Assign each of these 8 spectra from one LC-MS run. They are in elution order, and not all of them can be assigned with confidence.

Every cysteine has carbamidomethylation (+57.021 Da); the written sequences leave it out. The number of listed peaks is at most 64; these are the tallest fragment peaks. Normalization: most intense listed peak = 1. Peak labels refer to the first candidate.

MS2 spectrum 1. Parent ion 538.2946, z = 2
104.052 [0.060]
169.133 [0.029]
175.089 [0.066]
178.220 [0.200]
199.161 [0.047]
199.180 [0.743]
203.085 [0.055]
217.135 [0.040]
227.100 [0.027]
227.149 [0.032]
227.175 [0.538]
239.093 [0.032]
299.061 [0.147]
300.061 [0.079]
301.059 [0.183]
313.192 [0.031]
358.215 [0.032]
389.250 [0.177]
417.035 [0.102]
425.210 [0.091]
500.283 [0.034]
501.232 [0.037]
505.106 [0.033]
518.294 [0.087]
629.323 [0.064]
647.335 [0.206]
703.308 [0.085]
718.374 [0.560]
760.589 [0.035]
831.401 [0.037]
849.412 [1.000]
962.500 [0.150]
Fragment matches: 389.250: y2; 518.294: y3; 647.335: y4; 718.374: y5; 849.412: y6; 425.210: y6 2+; 962.500: y7; 227.175: b2; 358.215: b3; 500.283: y3-H2O; 629.323: y4-H2O; 831.401: y6-H2O; 199.180: a2; 175.089: internal MA-CO; 203.085: internal MA; 501.232: internal EEK(gg); 104.052: M immonium
First choice: LLMAEEK(gg)K
Confidence in the match: medium, 75%
Close rivals: LLMAEEKK(gg) (very low, 20%)

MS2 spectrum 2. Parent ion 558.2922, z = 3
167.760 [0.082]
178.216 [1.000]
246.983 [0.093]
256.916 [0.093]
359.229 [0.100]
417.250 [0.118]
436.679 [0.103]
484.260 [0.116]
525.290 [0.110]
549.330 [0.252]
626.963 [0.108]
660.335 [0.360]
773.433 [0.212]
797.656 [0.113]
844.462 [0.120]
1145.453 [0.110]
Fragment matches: 417.250: y2; 660.335: y4; 844.462: y6
First choice: QLKDEGASLAENK(gg)R
Confidence in the match: low, 60%
Close rivals: n/a

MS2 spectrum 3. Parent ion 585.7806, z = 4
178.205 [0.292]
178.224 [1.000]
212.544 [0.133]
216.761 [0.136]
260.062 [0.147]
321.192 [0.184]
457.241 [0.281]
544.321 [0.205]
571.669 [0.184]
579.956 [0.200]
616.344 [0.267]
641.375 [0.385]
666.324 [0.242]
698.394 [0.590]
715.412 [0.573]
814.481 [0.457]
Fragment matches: 544.321: y4; 641.375: y5; 321.192: y5 2+; 698.394: y6; 666.324: b6
First choice: HLQEASATDGK(gg)GDSMGPLQQR
Confidence in the match: low, 60%
Close rivals: n/a

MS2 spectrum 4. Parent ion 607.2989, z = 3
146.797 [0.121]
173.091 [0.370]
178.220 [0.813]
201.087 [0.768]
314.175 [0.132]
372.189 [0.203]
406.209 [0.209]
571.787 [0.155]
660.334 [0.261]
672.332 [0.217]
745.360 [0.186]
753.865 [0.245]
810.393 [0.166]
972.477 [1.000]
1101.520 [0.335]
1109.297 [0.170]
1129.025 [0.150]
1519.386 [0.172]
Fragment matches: 660.334: y5; 972.477: y8; 1101.520: y9; 672.332: y10 2+; 753.865: y11 2+; 201.087: b2; 314.175: b3; 173.091: a2; 372.189: internal K(gg)E; 406.209: internal YK(gg)
First choice: AELYK(gg)EPTNEELNR
Confidence in the match: fairly high, 90%
Close rivals: n/a

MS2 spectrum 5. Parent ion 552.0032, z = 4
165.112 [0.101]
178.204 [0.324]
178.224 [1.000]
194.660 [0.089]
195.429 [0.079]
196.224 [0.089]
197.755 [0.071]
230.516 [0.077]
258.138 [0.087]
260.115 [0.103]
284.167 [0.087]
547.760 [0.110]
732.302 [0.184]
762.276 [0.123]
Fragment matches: 284.167: y2; 732.302: y6; 762.276: b6
First choice: DRDMDELK(gg)KEVSMDDHK
Confidence in the match: very low, 30%
Close rivals: DRDMDELKK(gg)EVSMDDHK (very low, 30%)

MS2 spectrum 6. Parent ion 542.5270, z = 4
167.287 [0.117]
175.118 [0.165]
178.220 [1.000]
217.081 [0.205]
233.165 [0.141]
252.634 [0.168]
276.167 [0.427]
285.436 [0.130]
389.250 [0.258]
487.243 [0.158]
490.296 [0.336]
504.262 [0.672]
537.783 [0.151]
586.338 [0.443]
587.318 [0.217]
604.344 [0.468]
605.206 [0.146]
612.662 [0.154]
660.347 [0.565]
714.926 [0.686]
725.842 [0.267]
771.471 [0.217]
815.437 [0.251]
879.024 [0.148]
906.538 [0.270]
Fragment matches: 175.118: y1; 276.167: y2; 389.250: y3; 490.296: y4; 604.344: y5; 537.783: b8 2+; 725.842: b11 2+; 586.338: y5-H2O; 587.318: y5-NH3; 815.437: y7-NH3
First choice: LKTEK(gg)QMTCTDINTLTR
Confidence in the match: low, 45%
Close rivals: LK(gg)TEKQMTCTDINTLTR (low, 45%)

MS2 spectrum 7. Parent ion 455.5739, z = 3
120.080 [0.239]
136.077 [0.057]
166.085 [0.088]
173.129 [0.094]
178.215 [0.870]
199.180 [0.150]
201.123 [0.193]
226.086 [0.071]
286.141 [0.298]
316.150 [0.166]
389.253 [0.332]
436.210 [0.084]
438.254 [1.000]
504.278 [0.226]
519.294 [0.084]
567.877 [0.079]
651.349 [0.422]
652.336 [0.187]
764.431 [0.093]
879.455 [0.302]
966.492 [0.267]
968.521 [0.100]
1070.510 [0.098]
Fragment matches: 389.253: y2; 504.278: y3; 651.349: y4; 764.431: y5; 879.455: y6; 966.492: y7; 286.141: b3; 316.150: internal ISD; 120.080: F immonium
First choice: DGIISDIFDK(gg)K
Confidence in the match: fairly high, 85%
Close rivals: DGIISDIFDKK(gg) (very low, 15%)

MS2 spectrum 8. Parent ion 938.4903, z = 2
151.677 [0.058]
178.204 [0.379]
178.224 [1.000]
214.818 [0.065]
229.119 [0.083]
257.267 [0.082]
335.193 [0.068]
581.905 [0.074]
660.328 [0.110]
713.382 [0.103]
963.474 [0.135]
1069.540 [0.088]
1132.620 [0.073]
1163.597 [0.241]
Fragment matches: 963.474: y8; 1163.597: y10; 229.119: b2; 713.382: b5
First choice: VEIEK(gg)SLTQMEDVLK
Confidence in the match: low, 60%
Close rivals: n/a

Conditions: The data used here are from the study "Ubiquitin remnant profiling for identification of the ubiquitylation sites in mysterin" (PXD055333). The sample under study is from Homo sapiens. The sample: strain: HEK293T; material: cells; extract: K-ε-GG ubiquitin remnant peptide enrichment. Digestion enzyme: trypsin. Fragmentation by HCD; spectra measured on Orbitrap Fusion Lumos.